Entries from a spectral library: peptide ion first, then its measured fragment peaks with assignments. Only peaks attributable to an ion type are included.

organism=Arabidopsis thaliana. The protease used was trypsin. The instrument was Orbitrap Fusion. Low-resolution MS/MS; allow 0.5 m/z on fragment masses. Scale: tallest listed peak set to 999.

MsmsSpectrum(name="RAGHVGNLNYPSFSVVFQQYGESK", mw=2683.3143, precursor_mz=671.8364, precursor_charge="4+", ms2=[(120.23,183,"immonium F"),(136.02,127,"immonium Y"),(234.20,150,"y2"),(403.37,157,"b8(2+)"),(420.28,307,"y4"),(422.25,116,"b4"),(460.35,659,"b9(2+)"),(541.98,789,"b10(2+)"),(583.30,245,"y5"),(590.46,133,"b11(2+)"),(625.02,405,"b12-H2O(2+)"),(693.38,148,"y6-H2O"),(694.30,159,"y6-NH3"),(707.45,150,"b13(2+)"),(711.31,211,"y6"),(742.08,999,"b14-H2O(2+)"),(751.16,232,"b14(2+)"),(791.60,258,"b15-H2O(2+)"),(800.64,183,"b15(2+)"),(839.38,271,"y7"),(840.46,92,"y7 isotope"),(919.50,152,"b9"),(986.47,649,"y8"),(987.47,314,"y8 isotope"),(1082.56,506,"b10 or y19(2+)"),(1085.60,419,"y9"),(1086.53,145,"y9 isotope")])
Assignment confidence: 99%